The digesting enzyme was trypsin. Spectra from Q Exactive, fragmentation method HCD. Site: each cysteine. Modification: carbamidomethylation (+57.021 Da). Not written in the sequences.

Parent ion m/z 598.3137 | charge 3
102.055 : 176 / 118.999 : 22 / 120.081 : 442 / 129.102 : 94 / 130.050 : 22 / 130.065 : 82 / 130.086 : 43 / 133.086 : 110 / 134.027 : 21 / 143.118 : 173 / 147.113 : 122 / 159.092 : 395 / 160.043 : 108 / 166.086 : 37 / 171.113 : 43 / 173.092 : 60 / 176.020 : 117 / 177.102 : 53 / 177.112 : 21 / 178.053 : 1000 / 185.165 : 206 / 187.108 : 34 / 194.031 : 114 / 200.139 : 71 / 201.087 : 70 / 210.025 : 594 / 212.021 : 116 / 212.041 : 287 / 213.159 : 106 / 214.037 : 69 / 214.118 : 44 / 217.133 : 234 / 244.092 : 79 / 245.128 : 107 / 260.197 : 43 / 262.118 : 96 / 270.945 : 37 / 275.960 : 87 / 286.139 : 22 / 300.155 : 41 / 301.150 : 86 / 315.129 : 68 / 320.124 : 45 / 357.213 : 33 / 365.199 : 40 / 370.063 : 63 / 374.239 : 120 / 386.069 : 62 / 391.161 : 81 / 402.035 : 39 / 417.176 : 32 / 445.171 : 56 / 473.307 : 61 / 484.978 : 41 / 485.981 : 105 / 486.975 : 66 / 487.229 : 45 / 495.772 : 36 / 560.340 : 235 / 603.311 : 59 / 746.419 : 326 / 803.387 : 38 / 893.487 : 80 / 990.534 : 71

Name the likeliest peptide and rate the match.
VLFNEAEPFWSVNIK (confidence 99%)

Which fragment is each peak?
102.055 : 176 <E immonium> / 118.999 : 22 <?> / 120.081 : 442 <F immonium> / 129.102 : 94 <y(1)-H2O> / 130.050 : 22 <?> / 130.065 : 82 <?> / 130.086 : 43 <y(1)-NH3> / 133.086 : 110 <?> / 134.027 : 21 <?> / 143.118 : 173 <?> / 147.113 : 122 <y(1)> / 159.092 : 395 <W immonium> / 160.043 : 108 <?> / 166.086 : 37 <?> / 171.113 : 43 <?> / 173.092 : 60 <?> / 176.020 : 117 <?> / 177.102 : 53 <?> / 177.112 : 21 <?> / 178.053 : 1000 <?> / 185.165 : 206 <a(2)> / 187.108 : 34 <?> / 194.031 : 114 <?> / 200.139 : 71 <?> / 201.087 : 70 <?> / 210.025 : 594 <?> / 212.021 : 116 <?> / 212.041 : 287 <?> / 213.159 : 106 <b(2)> / 214.037 : 69 <?> / 214.118 : 44 <?> / 217.133 : 234 <?> / 244.092 : 79 <?> / 245.128 : 107 <?> / 260.197 : 43 <y(2)> / 262.118 : 96 <?> / 270.945 : 37 <?> / 275.960 : 87 <?> / 286.139 : 22 <?> / 300.155 : 41 <?> / 301.150 : 86 <int. SVN> / 315.129 : 68 <int. NEA> / 320.124 : 45 <?> / 357.213 : 33 <y(3)-NH3> / 365.199 : 40 <y(6)-NH3++> / 370.063 : 63 <?> / 374.239 : 120 <y(3)> / 386.069 : 62 <?> / 391.161 : 81 <int. FNE> / 402.035 : 39 <?> / 417.176 : 32 <?> / 445.171 : 56 <?> / 473.307 : 61 <y(4)> / 484.978 : 41 <?> / 485.981 : 105 <?> / 486.975 : 66 <?> / 487.229 : 45 <int. WSVN> / 495.772 : 36 <y(8)++> / 560.340 : 235 <y(5)> / 603.311 : 59 <b(5)> / 746.419 : 326 <y(6)> / 803.387 : 38 <b(7)> / 893.487 : 80 <y(7)> / 990.534 : 71 <y(8)>

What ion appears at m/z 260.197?
You are looking at y(2) at m/z 260.197, which corresponds to the last 2 residues (IK), charge 1+.